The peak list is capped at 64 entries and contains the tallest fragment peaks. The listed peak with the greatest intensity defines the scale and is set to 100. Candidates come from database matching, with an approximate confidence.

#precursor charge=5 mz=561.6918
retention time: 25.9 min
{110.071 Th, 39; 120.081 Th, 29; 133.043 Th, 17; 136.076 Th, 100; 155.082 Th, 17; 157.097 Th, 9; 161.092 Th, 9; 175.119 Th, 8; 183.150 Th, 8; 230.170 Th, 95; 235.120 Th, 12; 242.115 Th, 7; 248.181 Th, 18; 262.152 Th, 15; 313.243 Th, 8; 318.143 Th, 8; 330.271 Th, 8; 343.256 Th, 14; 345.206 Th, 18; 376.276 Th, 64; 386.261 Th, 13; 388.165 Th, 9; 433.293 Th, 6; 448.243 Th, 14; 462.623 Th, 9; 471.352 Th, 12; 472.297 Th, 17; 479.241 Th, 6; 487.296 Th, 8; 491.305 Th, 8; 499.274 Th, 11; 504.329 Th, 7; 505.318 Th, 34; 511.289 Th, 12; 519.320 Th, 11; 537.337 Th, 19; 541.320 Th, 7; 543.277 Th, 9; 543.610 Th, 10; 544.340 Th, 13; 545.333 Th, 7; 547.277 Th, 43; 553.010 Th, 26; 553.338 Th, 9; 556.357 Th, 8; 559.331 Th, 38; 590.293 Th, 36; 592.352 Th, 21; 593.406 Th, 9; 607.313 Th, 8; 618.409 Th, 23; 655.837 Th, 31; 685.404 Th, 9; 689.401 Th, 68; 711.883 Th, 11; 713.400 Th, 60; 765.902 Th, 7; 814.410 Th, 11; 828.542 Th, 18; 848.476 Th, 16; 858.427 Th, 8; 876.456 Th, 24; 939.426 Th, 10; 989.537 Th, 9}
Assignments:
| m/z | ion |
|---|---|
| 376.276 | y1 +K[+229.1629] |
| 505.318 | y2 +E |
| 592.352 | y3 +S |
| 689.401 | y4 +P |
| 345.206 | y4++ |
| 607.313 | y8++ |
| 655.837 | y9++ +P |
| 814.410 | y12++ +PGY |
| 543.277 | y12+++ |
| 343.256 | b1 +[+229.1629]-I |
| 472.297 | b2 +E |
| 559.331 | b3 +S |
| 713.400 | b5 +PG |
| 876.456 | b6 +Y |
| 989.537 | b7 +L |
| 541.320 | b3-H2O |
| 685.404 | a5 |
| 848.476 | a6 |
| 155.082 | int PG |
| 235.120 | int PH |
| 242.115 | int SPG |
| 318.143 | int PGY |
| 388.165 | int HSY |
| 110.071 | imm(H) |
| 136.076 | imm(Y) |
| 230.170 | tag ion |
| 543.610 | y12+++ isotope |
Candidate peptides:
* [+229.1629]-IESPGYLTSPGYPHSYHPSEK[+229.1629] (0.99)
Chemical formula: C123[13C]8H192N28[15N]2O38
Calculated monoisotopic mass: 2803.4223 Da
Precursor mass error: +0.1 ppm
Backbone bonds with an ion: 13 of 20
Measured neutral mass: 2803.423 Da
Stretches of unproven order: P4-G5, T8-S9, P10-Y12, H14-H17

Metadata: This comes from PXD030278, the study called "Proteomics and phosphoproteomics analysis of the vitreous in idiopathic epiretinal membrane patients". The origin of the sample is Homo sapiens. Conditions of this sample: material: vitreous humor. The peptides come from proteins digested with trypsin. For these measurements the instrument was Orbitrap Exploris 480 and fragmentation was done by HCD.